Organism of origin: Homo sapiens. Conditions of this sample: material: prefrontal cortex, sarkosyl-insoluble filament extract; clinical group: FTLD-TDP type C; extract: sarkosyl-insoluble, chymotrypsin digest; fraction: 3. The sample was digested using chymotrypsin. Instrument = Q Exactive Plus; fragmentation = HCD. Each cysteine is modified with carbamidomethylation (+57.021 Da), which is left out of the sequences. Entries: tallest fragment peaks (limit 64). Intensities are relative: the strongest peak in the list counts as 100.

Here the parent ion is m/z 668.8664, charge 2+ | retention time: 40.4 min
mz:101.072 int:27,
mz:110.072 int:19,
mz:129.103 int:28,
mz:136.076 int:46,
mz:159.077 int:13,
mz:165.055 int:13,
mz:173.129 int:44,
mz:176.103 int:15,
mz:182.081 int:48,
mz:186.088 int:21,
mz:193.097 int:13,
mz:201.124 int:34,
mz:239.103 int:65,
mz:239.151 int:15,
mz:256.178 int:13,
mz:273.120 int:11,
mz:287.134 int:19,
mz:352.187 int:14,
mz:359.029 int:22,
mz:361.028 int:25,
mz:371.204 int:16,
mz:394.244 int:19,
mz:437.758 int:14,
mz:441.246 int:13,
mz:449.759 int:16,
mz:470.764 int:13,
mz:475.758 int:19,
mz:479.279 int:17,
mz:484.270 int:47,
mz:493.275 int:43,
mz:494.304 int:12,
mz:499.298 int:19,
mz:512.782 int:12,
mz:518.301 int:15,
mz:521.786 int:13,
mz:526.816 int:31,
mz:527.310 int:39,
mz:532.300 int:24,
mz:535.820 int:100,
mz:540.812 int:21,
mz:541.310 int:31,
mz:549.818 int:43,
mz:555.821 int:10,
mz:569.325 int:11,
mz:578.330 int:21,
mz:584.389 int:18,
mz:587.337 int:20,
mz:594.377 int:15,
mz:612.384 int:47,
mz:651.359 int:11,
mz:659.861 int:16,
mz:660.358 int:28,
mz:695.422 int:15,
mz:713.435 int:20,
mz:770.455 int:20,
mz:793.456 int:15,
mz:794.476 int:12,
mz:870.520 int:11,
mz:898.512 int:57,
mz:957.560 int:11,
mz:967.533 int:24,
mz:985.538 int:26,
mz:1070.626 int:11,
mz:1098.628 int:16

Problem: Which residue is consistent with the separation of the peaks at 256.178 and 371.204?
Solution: Observed 115.026, residue mass 115.027, matched to aspartate (D).

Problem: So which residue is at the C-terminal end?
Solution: Y = tyrosine.

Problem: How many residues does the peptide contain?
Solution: It contains 12 residues.

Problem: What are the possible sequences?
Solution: VRDKITGQSLGY
Assignment confidence: 0.99
Could also be: none close

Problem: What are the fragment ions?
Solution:
101.07,immonium Q
136.08,immonium Y
159.08,internal TG
173.13,internal SL-CO
182.08,y1
186.09,internal GQ
201.12,internal SL
239.10,y2
239.15,b2-NH3
256.18,b2
273.12,internal GQS
287.13,internal TGQ
352.19,y3
371.20,b3
441.25,b8-NH3++
449.76,b8++
484.27,b9-H2O++
493.28,b9++
499.30,b4
540.81,b10-H2O++
541.31,b10-NH3++
549.82,b10++
569.33,b11-H2O++
578.33,b11++
584.39,a5
594.38,b5-H2O
612.38,b5
659.86,precursor-H2O++
660.36,precursor-NH3++
695.42,b6-H2O
713.44,b6
770.46,b7
870.52,a8
898.51,b8
967.53,b9-H2O
985.54,b9
1070.63,a10
1098.63,b10

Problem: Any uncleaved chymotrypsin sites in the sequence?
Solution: 1 found, after L10.

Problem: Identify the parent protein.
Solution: ELAV-like protein 4 (ELAVL4, P26378), residues 83 to 94 (other genes whose proteins hold it: 2).